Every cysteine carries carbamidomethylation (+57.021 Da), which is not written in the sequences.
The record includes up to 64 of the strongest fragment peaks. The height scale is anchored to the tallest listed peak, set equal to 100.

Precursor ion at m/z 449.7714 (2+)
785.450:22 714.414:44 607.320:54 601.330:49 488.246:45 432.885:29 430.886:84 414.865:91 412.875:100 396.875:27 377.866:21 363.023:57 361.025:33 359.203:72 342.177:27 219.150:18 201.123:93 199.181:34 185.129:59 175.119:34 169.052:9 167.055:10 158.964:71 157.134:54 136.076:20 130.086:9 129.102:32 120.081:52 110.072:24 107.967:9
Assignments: a2 (157.134), y1 (175.119), b2 (185.129), y3-NH3 (342.177), y3 (359.203), y4 (488.246), y5 (601.330), y6 (714.414), y7 (785.450)
Shortlist: {"LALIQ(deam)PSR": 0.99}
Formula: C40H71N11O12
Mass error: -0.1 ppm
Intensity explained: 32%
From protein: Phosphoserine phosphatase (Psph, Q5M819)
Residues: 66-73
Neutral mass: 897.528 Da
Order not fixed by the main ion series: P6-S7

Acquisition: The sample was sourced from Rattus norvegicus. Sample details: method: nanoLC-MS/MS, data-dependent acquisition, label-free. Proteins were proteolysed with trypsin.